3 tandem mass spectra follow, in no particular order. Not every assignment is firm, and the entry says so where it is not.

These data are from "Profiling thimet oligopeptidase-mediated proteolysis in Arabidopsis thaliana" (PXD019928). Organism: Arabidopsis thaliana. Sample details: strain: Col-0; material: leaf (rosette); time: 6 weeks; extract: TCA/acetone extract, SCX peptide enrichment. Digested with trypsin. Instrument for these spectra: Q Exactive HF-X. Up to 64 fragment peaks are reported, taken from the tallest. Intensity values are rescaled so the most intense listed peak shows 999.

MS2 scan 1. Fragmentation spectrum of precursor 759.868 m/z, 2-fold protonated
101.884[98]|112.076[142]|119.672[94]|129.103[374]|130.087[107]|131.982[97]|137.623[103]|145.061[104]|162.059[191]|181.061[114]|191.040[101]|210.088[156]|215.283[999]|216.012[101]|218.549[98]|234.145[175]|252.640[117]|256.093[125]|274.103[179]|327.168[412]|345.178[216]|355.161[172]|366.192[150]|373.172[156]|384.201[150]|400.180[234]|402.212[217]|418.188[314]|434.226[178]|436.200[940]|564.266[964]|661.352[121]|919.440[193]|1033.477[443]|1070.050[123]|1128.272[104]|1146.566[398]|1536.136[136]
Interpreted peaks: y(2) +SK 234.145, y(4) +AE 434.226, y(6) +NL 661.352, y(8) +EQ(+0.98) 919.440, y(9) +N 1033.477, y(10) +I 1146.566, b(3) +ESG 274.103, b(4) +V 373.172, y(1)-H2O 129.103, y(1)-NH3 130.087, y(3)-H2O 345.178, b(3)-H2O 256.093, b(4)-H2O 355.161
Plausible peptides:
1. ESGVINEQ(+0.98)NLAESK, probability 45%
2. ESGVINEQ(+0.98)NIAESK, probability 45%
Observed mass: 1517.721 Da

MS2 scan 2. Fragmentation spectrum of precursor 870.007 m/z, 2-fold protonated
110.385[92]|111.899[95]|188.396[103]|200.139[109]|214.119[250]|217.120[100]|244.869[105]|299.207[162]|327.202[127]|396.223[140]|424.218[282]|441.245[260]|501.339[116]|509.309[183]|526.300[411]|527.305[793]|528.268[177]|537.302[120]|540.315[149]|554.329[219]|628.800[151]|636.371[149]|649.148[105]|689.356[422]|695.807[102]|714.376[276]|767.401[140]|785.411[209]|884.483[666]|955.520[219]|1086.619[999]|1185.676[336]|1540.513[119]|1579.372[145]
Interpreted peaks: y(5) 501.339, y(12) 1086.619, y(13) +V 1185.676, b(3) +AAA 214.119, b(4) +L 327.202, b(5) +N 441.245, b(6) +I 554.329, b(5)-NH3 424.218, b(6)-NH3 537.302, b(7)-NH3 636.371, a(4) 299.207
Plausible peptides:
1. AAALNIVPTSTGAAKAVAL, probability 90%
Chemical formula: C77H135N21O24
Calculated mass: 1737.9989 Da
Intensity explained: 38%
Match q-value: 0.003
Observed mass: 1737.999 Da
Peptide ends: one end was not made by the enzyme

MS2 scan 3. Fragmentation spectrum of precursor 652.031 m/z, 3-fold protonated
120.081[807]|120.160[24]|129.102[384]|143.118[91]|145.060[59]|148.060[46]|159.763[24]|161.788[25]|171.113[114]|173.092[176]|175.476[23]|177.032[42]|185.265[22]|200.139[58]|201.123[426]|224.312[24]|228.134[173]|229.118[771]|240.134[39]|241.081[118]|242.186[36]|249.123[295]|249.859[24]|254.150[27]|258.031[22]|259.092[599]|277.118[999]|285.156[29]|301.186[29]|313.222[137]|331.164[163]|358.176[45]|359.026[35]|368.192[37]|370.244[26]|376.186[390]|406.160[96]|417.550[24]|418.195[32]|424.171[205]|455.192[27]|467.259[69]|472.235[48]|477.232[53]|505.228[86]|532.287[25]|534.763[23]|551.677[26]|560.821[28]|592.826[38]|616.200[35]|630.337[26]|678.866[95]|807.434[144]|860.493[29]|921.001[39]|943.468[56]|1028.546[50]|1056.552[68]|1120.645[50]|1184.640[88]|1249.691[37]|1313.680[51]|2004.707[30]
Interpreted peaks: y(2) +PG 173.092, y(3) +K 301.186, y(12) 2+ 630.337, y(13) 2+ +P 678.866, y(16) 2+ +GTV 807.434, y(19) 2+ +GGI 921.001, b(2) +IG 171.113, b(3) +G 228.134, a(2) 143.118, a(3) 200.139
Plausible peptides:
1. IGGIGTVPVGRVETGM(+15.99)IKPG, probability 90%
Chemical formula: C85H148N24O26S
Calculated mass: 1953.0717 Da
Intensity explained: 12%
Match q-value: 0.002
Observed mass: 1953.071 Da
Peptide ends: one end was not made by the enzyme